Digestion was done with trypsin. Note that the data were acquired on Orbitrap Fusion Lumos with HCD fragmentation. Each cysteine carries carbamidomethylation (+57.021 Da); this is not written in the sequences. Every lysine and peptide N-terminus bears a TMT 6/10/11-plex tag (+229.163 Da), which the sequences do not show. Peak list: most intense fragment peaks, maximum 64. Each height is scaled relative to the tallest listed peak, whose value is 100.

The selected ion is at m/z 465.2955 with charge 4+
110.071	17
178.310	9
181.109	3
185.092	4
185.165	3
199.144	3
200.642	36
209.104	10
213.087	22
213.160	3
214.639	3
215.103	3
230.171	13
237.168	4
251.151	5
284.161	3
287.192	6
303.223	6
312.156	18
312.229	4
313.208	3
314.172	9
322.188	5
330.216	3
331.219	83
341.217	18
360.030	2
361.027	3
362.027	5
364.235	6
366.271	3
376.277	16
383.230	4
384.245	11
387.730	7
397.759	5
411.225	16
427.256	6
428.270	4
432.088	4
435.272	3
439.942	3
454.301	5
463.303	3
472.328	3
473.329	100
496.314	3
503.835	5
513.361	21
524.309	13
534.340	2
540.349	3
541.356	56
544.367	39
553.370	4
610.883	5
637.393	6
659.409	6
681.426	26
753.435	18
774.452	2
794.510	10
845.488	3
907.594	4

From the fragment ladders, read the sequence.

The precursor ion at m/z 465.2955 carries charge 4+, so its neutral mass is 1857.153 Da.

Here is the y series, read from the C-terminus and starting from water plus a proton (19.018):
y1 376.277: +357.259 = K(+229.16)
y2 473.329: +97.052 = P
y3 544.367: +71.038 = A
y4 681.426: +137.059 = H
y5 794.510: +113.084 = L/I
y6 907.594: +113.084 = L/I
MH+ minus the last y ion: 950.57 = residues left unassigned

The b ladder begins at 1.007 (a proton) and is read from the N-terminus:
b1 331.219: +330.212 = T with the terminal +229.16
b2 428.270: +97.051 = P
b3 541.356: +113.086 = L/I
b5 753.435: +212.079 = a gap that fits D + P (order open)

Between the cleavages of b 753.435 and y 907.594, by the precursor mass: 198.14 = a mass that would fit V + V

Together the steps give TPL[212.079 Da][198.14 Da]LLHAPK, with each open stretch written as its mass. L is written for L/I.

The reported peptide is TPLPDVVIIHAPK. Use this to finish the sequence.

PD accounts for the 212.079 gap (calc. 212.080).
VV accounts for the 198.14 gap (calc. 198.137).
Peptide mass: 1857.149 Da (calculated).

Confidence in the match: near certain
Identified fragments: 473.33 = y2+, 331.22 = b1+, 541.36 = b3+, 544.37 = y3+, 681.43 = y4+, 213.09 = internal PD, 513.36 = a3+, 312.16 = internal PDV, 753.44 = b5+, 341.22 = y4++, 110.07 = imm. H, 376.28 = y1+, 411.23 = internal PDVV, 524.31 = internal PDVVI, 230.17 = whole tag, 794.51 = y5+, 209.10 = internal HA, 314.17 = internal DVV, 427.26 = internal DVVI, 659.41 = y10++, 364.24 = internal IIH, 637.39 = internal PDVVII, 303.22 = a1+, 322.19 = internal IHA, 454.30 = y6++, 503.84 = y7++, 251.15 = internal IH, 610.88 = y9++, 397.76 = y5++, 185.09 = internal PD-CO, 553.37 = y8++, 907.59 = y6+, 312.23 = internal VVI, 428.27 = b2+, 237.17 = y2++, 181.11 = internal HA-CO, 215.10 = internal DV, 439.94 = y10+++, 435.27 = internal IIHA, 185.17 = internal VI-CO, 213.16 = internal VI, 199.14 = internal VV, 463.30 = internal VIIH